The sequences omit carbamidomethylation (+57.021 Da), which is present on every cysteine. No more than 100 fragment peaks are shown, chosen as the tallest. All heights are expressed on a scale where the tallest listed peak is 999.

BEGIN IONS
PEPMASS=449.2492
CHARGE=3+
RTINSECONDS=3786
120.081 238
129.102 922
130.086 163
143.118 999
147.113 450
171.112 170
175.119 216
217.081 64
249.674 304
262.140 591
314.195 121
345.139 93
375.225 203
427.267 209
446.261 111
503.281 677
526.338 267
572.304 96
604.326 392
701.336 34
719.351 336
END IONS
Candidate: GLKQVTDTGAIDK [very high, 99%]
Calculated mass: 1344.7249 Da | Matched intensity: 87% | Bond coverage: 10 of 12 | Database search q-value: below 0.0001 | Species: Pseudomonas putida | Measured neutral mass: 1344.726 Da
Fragment assignments:
129.102: y1-H2O
130.086: y1-NH3
143.118: a2
147.113: y1
171.112: b2
217.081: TD internal
262.140: y2
314.195: b6++
345.139: DTGA internal
375.225: y3
427.267: b4
446.261: y4
503.281: y5
526.338: b5
604.326: y6
719.351: y7

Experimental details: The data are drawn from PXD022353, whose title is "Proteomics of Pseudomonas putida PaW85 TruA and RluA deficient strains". Origin (species): Pseudomonas putida KT2440. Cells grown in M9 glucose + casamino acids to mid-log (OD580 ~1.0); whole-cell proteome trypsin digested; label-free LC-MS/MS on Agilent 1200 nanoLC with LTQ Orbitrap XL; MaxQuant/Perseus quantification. Sample conditions: strain: PaW85 (KT2440 isogenic); material: whole cells; genotype: truA deletion; medium: M9 glucose + casamino acids; time: mid-log phase. Digestion: trypsin. Tandem mass spectra were obtained on LTQ Orbitrap XL.